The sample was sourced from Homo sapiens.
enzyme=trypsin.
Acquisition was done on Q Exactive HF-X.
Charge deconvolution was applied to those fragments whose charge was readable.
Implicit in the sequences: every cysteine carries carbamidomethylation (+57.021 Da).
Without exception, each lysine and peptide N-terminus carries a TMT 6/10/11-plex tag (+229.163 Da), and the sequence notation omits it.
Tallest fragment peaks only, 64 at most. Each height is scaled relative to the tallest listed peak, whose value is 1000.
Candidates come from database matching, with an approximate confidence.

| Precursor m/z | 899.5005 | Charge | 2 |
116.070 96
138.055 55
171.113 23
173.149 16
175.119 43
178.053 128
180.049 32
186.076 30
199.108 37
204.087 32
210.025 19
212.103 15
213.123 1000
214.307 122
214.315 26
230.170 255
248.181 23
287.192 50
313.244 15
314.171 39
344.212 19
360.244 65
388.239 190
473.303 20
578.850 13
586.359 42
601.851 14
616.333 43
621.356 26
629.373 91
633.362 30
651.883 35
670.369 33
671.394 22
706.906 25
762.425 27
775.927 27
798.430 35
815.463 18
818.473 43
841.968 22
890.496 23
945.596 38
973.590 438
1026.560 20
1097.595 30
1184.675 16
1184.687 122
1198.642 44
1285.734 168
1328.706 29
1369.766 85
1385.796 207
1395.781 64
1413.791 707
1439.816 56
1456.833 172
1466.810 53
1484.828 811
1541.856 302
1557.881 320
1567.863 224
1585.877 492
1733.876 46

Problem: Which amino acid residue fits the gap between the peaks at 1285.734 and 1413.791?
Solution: With a residue mass of 128.059, glutamine (Q) matches the gap of 128.057.

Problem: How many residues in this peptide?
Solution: Length: 13 residues.

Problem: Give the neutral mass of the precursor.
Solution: Result 1796.986 Da; calc: (m/z − 1.00728) × 2.

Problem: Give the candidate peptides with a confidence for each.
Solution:
#1 GTPMKPNTQATPP - 0.99

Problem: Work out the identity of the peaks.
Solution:
116.070	y(1)
213.123	y(2)
314.171	y(3)
287.192	b(1)
388.239	b(2)
616.333	b(4)
973.590	b(5)
1184.687	b(7)
1285.734	b(8)
1413.791	b(9)
1484.828	b(10)
1585.877	b(11)
841.968	b(12)^2+
1395.781	b(9)-H2O
1466.810	b(10)-H2O
1567.863	b(11)-H2O
360.244	a(2)
945.596	a(5)
1385.796	a(9)
1456.833	a(10)
1557.881	a(11)
890.496	p-H2O^2+
171.113	TP-CO internal
199.108	TP internal
212.103	PN internal
586.359	PMK internal
230.170	tag ion

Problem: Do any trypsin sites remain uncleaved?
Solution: None present.